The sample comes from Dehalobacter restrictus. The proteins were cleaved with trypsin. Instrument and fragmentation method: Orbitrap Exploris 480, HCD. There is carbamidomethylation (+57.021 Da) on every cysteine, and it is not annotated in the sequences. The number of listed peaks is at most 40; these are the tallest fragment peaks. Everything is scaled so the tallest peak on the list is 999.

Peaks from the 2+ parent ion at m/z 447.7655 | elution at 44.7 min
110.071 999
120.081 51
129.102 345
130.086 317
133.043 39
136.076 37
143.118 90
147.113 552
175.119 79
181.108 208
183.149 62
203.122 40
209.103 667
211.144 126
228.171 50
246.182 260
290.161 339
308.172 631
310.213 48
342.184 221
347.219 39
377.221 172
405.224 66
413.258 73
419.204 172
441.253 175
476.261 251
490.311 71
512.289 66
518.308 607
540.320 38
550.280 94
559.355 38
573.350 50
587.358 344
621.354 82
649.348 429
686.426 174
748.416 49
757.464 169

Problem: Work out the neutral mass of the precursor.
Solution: Applying (m/z − 1.00728) × 2 yields 893.516 Da.

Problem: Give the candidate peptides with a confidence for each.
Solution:
  HAVPIMVK, probability 0.99

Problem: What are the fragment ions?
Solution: imm. H 110.071, y1-H2O 129.102, y1-NH3 130.086, y1 147.113, a2 181.108, int(PI-CO) 183.149, b2 209.103, int(PI) 211.144, y2-H2O 228.171, y2 246.182, b3-H2O 290.161, b3 308.172, int(VPI) 310.213, int(PIM) 342.184, y3 377.221, b4 405.224, int(VPIM) 441.253, a5 490.311, b5 518.308, y5 587.358, a6 621.354, b6 649.348, y6 686.426, b7 748.416, y7 757.464

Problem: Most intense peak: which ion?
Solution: At m/z 110.071: imm. H, corresponding to the immonium ion of histidine.

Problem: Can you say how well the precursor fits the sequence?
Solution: Calculated m/z 447.7651 implies an error of +0.8 ppm.

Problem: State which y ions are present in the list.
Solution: y1, y2, y3, y5, y6 and y7.

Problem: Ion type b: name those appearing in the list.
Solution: b2, b3, b4, b5, b6 and b7.